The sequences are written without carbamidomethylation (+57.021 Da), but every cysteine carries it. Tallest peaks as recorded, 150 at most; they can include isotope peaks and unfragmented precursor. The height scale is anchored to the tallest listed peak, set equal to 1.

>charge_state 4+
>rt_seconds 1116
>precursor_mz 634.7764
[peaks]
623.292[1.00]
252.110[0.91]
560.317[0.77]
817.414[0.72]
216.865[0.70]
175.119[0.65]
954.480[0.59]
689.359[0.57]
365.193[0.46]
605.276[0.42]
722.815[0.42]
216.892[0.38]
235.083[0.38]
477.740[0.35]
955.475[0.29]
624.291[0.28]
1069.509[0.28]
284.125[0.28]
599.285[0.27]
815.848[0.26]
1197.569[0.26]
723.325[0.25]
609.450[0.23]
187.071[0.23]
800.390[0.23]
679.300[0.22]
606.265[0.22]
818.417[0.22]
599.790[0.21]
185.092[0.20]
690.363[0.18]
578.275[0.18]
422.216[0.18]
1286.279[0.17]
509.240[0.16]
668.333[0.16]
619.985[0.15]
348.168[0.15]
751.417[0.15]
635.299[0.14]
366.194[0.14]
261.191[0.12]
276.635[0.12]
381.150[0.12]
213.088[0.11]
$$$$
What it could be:
1. NHLGSNPGEGESCGADHQEGSQLR (99%)
Modifications: only the fixed ones
Molecular formula: C99H154N36O41S
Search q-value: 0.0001
Protein: Kinetochore-associated protein DSN1 homolog (Dsn1, Q9CYC5)
Position in protein: 51-74
Measured neutral mass: 2535.076 Da
Annotated peaks:
623.292,b6
252.110,b2
560.317,y5
817.414,y7
175.119,y1
954.480,y8
689.359,y6
365.193,b3
605.276,b6-H2O
722.815,y13^2
235.083,b2-NH3
477.740,y8^2
624.291,b6 isotope
1069.509,y9
284.125,int(PGE)
599.285,y11^2
815.848,y15^2
1197.569,y11
187.071,int(GE)
800.390,y7-NH3
679.300,y12^2
606.265,y17^3
818.417,y7 isotope
599.790,y11^2 isotope
690.363,y6 isotope
422.216,b4
509.240,b5
348.168,b3-NH3
366.194,b3 isotope
381.150,int(DHQ)

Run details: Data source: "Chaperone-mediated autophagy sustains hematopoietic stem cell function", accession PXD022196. Sample source (organism): Mus musculus. The sample: material: LSK cells (Lin- Sca-1+ c-Kit+ hematopoietic stem and progenitor cells); method: GeLC-MS/MS, Q Exactive HF, positive ion mode; fraction: gel band 04. Enzyme: trypsin.